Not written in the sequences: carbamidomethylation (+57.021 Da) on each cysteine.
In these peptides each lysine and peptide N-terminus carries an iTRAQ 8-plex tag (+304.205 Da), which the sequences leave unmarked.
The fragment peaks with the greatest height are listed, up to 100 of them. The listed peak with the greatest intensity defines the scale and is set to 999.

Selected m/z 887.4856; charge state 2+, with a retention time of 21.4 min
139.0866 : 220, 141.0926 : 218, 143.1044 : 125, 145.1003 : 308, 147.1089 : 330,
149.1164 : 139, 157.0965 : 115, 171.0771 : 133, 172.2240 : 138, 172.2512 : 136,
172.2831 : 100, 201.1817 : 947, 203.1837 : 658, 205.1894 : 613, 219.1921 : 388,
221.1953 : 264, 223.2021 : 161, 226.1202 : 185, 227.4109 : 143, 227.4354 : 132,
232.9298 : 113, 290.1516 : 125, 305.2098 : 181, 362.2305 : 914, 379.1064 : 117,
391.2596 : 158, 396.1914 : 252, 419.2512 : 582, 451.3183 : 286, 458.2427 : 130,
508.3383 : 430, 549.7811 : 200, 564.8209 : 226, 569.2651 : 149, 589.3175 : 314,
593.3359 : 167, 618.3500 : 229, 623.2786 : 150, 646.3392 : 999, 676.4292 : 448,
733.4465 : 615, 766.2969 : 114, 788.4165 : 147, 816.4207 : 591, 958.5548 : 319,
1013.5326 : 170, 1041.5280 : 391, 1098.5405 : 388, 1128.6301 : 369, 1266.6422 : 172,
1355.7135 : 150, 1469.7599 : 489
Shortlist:
1. GGP[+15.9949]GGP[+15.9949]GPQGPAGK, likely
Ion assignments: b5 (646.3392) | b1 (362.2305) | y5 (733.4465) | b7 (816.4207) | b2 (419.2512) | y4 (676.4292) | y2 (508.3383) | b9 (1041.5280) | b10 (1098.5405) | y9 (1128.6301) | y7 (958.5548) | b4 (589.3175) | y1 (451.3183) | a5 (618.3500) | y9^2 (564.8209) | internal-PQ (226.1202) | intact tag (305.2098) | b12 (1266.6422) | a9 (1013.5326) | y10^2 (593.3359) | a2 (391.2596) | y12 (1355.7135) | a7 (788.4165) | internal-GP[+15.9949] (171.0771)

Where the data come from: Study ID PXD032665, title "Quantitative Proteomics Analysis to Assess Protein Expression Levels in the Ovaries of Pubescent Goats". The biological material was derived from Capra hircus. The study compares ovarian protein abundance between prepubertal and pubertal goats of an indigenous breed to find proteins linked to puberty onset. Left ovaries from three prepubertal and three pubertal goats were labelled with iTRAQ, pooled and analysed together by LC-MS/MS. Experimental condition: strain: Anhui white goat; material: ovary; itraq mix: prepubertal and pubertal ovaries. Enzyme used for proteolysis: trypsin. Acquired on Q Exactive HF.